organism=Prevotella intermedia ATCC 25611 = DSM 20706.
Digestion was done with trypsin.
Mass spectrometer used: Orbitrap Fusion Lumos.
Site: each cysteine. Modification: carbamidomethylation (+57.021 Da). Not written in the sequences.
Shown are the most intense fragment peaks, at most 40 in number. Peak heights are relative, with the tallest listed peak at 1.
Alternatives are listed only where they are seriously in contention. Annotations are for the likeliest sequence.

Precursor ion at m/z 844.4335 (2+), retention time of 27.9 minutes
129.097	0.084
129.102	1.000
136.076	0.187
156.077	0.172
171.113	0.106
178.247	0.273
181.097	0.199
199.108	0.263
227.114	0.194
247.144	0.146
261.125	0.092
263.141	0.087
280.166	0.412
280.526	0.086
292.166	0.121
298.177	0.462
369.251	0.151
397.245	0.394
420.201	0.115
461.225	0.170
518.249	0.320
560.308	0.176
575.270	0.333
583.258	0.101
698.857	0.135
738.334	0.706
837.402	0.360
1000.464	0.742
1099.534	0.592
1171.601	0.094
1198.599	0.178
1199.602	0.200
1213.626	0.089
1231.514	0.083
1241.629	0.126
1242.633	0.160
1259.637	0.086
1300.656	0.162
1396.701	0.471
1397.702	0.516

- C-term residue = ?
  Histidine, symbol H.

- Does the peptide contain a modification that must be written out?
  No.

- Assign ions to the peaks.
  y1 156.08, y2 227.11, y4 461.23, y5 518.25, y6 575.27, y7 738.33, y8 837.40, y9 1000.46, y10 1099.53, y11 1198.60, y13 1396.70, y13^2+ 698.86, b2 292.17, internal-PT-CO 171.11, internal-PT-H2O 181.10, internal-PT 199.11, internal-YP 261.13, internal-VY 263.14, internal-PTV-H2O 280.17, internal-PTV 298.18, internal-PTVV 397.25, internal-PTVVY 560.31, Imm-Y 136.08, y11 iso1 1199.60, y13 iso1 1397.70

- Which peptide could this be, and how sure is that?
  KYPTVVYVYGGPHAH
ID confidence: high, 99%
Other contenders: n/a

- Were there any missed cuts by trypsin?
  Total missed: 1 (after K1).